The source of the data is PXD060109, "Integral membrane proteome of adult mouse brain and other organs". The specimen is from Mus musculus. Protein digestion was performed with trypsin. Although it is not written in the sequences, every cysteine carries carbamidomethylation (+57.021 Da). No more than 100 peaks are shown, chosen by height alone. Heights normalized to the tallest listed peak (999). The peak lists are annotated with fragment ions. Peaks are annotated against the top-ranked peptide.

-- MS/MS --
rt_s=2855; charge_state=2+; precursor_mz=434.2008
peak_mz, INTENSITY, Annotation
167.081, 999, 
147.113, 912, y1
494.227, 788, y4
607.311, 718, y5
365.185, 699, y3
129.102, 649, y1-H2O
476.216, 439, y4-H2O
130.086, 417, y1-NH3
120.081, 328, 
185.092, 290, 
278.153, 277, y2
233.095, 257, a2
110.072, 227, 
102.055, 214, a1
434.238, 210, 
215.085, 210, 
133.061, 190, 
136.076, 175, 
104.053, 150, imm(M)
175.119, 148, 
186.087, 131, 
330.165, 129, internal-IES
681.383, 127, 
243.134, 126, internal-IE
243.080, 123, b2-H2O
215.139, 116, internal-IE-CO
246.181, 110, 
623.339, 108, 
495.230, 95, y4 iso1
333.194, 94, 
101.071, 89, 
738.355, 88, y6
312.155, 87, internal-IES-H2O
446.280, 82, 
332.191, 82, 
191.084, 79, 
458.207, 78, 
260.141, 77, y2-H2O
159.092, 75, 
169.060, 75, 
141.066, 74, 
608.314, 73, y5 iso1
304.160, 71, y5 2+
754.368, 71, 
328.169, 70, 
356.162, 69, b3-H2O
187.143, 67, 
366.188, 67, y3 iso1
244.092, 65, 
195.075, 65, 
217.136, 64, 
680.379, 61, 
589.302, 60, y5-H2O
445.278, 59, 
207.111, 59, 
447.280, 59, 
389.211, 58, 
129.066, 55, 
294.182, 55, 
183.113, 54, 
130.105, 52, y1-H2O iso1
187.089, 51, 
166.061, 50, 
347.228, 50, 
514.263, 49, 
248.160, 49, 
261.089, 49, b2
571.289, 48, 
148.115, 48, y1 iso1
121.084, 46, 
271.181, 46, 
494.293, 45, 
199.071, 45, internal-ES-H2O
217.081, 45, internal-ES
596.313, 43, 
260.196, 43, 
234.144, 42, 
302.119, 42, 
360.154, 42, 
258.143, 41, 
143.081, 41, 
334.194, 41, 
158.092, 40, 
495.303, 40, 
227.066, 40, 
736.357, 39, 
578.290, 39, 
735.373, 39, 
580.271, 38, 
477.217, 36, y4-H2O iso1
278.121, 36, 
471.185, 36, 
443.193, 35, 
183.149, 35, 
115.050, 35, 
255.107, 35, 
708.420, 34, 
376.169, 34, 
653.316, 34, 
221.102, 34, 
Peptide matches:
  EMIESMK, 0.99
Mods: none
Molecular formula: C35H62N8O13S2
Explained intensity: 53%
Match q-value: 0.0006
Protein: NAD(P) transhydrogenase, mitochondrial (Nnt, Q61941)
Protein positions: 332-338